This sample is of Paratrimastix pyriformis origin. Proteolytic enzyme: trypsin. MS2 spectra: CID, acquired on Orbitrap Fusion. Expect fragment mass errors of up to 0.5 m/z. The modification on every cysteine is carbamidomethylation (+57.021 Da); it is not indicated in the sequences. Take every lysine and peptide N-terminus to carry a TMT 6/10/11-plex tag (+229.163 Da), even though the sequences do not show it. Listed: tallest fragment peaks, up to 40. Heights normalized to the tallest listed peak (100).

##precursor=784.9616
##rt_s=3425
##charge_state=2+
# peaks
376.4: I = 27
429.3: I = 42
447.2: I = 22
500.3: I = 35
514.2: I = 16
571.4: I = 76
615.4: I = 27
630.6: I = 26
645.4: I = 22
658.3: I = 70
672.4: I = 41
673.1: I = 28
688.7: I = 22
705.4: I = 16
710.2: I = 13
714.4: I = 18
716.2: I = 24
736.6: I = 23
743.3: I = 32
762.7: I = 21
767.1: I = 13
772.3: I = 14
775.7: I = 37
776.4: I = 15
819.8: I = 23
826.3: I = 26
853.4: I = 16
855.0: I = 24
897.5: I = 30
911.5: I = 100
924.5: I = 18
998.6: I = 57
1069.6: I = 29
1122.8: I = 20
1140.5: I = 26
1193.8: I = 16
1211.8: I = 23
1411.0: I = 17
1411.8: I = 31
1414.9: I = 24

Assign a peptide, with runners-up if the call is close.
GAAAASPAAGPAAK [almost certain]

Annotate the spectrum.
y1: 376.4
b3: 429.3
y2: 447.2
b4: 500.3
b5: 571.4
y4: 615.4
b6: 658.3
y5: 672.4
y6: 743.3
prec-H2O(2+): 775.7
b9: 897.5
y8: 911.5
y9: 998.6
y10: 1069.6
y11: 1140.5
y12: 1211.8